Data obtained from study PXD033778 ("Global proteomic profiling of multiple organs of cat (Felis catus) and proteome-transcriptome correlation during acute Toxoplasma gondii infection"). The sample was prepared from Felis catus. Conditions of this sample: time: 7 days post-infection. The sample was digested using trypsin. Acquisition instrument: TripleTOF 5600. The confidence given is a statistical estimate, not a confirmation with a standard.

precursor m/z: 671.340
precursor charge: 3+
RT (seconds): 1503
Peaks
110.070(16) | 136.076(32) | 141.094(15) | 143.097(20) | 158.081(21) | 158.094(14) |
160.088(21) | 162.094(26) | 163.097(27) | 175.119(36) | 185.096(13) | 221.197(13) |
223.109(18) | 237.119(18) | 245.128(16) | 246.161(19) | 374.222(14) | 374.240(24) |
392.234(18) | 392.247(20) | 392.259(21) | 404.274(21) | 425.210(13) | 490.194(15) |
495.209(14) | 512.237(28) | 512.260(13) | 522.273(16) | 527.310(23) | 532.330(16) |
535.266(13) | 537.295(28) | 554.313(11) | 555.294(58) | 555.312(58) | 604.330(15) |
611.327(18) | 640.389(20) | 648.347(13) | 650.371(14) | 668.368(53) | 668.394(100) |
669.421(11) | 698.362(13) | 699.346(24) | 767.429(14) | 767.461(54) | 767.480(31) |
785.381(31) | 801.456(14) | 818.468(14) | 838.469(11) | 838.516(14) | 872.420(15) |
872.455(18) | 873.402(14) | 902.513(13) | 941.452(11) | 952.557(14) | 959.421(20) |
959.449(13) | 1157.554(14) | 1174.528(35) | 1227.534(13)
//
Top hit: [iTRAQ8plex]-SYIVAGGTSSSSVSYSR, 0.99
PTMs: an iTRAQ 8-plex tag on the N-terminus | Calculated mass: 2011.0165 Da | From protein: non-specific serine/threonine protein kinase (PIK3R4, A0ABI7ZKW2) | Position in protein: 1276-1292 | Order taken from the database: Y15-S16
Peaks accounted for: 136.076 (imm Y), 158.094 (y1-NH3), 175.119 (y1), 245.128 (y2-NH3), 392.247 (b1), 425.210 (y3), 512.237 (y4), 527.310 (a2), 537.295 (b2-H2O), 555.312 (b2), 611.327 (y5), 640.389 (a3), 650.371 (b3-H2O), 668.394 (b3), 767.461 (b4), 785.381 (y7), 872.420 (y8), 952.557 (b7), 959.449 (y9), 1174.528 (y12)